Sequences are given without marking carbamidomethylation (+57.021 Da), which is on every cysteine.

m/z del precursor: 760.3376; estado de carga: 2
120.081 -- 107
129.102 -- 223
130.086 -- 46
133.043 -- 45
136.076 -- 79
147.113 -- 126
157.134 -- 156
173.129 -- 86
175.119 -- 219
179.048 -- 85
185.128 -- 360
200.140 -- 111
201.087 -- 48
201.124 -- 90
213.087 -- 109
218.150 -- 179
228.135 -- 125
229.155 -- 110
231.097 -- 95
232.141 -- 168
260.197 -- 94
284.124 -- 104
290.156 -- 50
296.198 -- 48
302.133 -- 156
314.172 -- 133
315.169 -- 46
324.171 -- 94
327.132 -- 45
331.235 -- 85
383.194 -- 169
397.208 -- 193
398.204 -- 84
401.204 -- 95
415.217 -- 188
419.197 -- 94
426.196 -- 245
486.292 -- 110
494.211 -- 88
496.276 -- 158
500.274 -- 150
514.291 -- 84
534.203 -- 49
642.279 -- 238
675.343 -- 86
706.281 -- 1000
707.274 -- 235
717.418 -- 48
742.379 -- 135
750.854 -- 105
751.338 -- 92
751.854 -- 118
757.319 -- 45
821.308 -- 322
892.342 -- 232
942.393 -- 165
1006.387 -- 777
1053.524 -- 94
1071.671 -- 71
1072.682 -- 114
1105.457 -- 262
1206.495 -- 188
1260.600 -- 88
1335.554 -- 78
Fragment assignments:
175.119	y1 +R
232.141	y2 +G
494.211	y4 +M[+15.9949]D
706.281	y6 +PD
821.308	y7 +D
892.342	y8 +A
1006.387	y9 +N
1105.457	y10 +V
1206.495	y11 +T
1335.554	y12 +E
185.128	b2 +IA
314.172	b3 +E
415.217	b4 +T
514.291	b5 +V
642.279	y6-CH4SO
942.393	y9-CH4SO
397.208	b4-H2O
496.276	b5-H2O
157.134	a2
486.292	a5
751.338	parent-H2O 2+
173.129	int(TV-CO)
201.087	int(AE)
201.124	int(TV)
213.087	int(DP)
231.097	int(ET)
284.124	int(ADP)
302.133	int(AET)
315.169	int(TVN)
401.204	int(AETV)
Call: IAETVNADPDM[+15.9949]DGR, 98%
PTMs: oxidation on M11 | Monoisotopic mass: 1518.6620 Da | Explained intensity: 63% | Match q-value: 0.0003 | Neutral mass: 1518.661 Da | Specificity: one end was not made by the enzyme | Stretches of unproven order: I1-A2, P9-D10, M11-D12

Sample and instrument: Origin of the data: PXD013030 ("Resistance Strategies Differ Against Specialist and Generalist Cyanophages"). Sample conditions: organism: Synechococcus; treatment: cyanophage infection. Proteins were proteolysed with trypsin. Acquisition details: instrument Q Exactive, fragmentation HCD.